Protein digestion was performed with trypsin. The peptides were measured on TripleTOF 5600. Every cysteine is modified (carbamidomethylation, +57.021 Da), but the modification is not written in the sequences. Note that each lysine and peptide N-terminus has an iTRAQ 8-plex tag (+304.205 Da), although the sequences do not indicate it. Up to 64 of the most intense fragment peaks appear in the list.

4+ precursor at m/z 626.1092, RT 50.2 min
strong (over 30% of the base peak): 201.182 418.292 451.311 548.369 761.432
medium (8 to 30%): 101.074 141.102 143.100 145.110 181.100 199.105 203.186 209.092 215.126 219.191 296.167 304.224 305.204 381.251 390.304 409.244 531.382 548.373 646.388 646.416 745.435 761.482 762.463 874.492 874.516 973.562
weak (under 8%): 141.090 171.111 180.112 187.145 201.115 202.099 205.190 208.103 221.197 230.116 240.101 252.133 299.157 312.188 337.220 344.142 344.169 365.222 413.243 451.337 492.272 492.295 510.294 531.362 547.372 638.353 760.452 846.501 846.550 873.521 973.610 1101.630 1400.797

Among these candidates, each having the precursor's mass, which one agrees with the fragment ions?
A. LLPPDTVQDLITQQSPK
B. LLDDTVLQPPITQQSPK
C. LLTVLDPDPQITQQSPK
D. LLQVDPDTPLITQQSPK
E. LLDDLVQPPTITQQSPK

E - LLDDLVQPPTITQQSPK.

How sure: 99%
Labelled peaks:
m/z 451.311: y_1
m/z 548.373: y_2
m/z 1400.797: y_10
m/z 418.292: b_1
m/z 531.382: b_2
m/z 646.416: b_3
m/z 761.432: b_4
m/z 874.516: b_5
m/z 1101.630: b_7
m/z 873.521: y_5-H2O
m/z 874.492: y_5-NH3
m/z 390.304: a_1
m/z 344.142: int. LDD
m/z 409.244: int. PPTI
m/z 510.294: int. PPTIT
m/z 638.353: int. PPTITQ